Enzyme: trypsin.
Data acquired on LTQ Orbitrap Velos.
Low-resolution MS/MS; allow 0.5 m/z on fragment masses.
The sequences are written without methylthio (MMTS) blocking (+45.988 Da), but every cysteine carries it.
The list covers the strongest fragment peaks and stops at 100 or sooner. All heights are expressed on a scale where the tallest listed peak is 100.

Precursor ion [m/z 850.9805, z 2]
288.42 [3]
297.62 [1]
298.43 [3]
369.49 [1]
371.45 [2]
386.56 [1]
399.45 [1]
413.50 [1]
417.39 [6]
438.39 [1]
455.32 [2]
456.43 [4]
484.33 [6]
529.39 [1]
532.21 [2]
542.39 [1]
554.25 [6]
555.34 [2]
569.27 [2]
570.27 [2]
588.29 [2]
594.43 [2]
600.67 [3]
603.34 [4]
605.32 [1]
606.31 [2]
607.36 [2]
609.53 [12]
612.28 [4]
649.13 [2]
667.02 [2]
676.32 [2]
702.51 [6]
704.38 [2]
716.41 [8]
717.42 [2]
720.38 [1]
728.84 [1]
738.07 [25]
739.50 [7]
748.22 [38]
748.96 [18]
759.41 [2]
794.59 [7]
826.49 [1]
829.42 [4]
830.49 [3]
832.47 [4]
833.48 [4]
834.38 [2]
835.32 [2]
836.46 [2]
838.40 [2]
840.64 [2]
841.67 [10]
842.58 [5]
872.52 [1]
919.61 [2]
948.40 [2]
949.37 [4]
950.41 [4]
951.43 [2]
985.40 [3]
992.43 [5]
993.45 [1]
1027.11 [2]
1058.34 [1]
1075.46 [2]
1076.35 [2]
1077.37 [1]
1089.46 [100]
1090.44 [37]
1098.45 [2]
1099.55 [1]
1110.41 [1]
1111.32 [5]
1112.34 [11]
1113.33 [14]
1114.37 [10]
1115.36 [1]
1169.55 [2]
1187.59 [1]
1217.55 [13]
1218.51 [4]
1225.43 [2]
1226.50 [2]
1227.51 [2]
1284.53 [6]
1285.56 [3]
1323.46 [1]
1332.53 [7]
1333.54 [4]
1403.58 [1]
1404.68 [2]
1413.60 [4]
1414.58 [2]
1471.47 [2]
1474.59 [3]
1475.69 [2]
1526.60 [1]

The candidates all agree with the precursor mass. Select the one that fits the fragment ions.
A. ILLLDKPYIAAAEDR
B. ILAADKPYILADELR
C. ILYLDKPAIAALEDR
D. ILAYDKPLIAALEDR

Candidate B: ILAADKPYILADELR. How many b and y ions match? 5 for A, 28 for B, 9 for C and 12 for D.

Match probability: 0.99
Assigned peaks: y3 (417.39), b5 (484.33), y4 (532.21), y5 (603.34), y10++ (609.53), b6 (612.28), y12++ (702.51), y6 (716.41), y6 isotope (717.42), y13++ (738.07), y14++ (794.59), y7 (829.42), y7 isotope (830.49), parent-H2O++ (841.67), b9 (985.40), y8 (992.43), y8 isotope (993.45), y9 (1089.46), y9 isotope (1090.44), y10 (1217.55), y10 isotope (1218.51), b12 (1284.53), b12 isotope (1285.56), y11 (1332.53), y11 isotope (1333.54), b13 (1413.60), b13 isotope (1414.58), y13 (1474.59), y13 isotope (1475.69)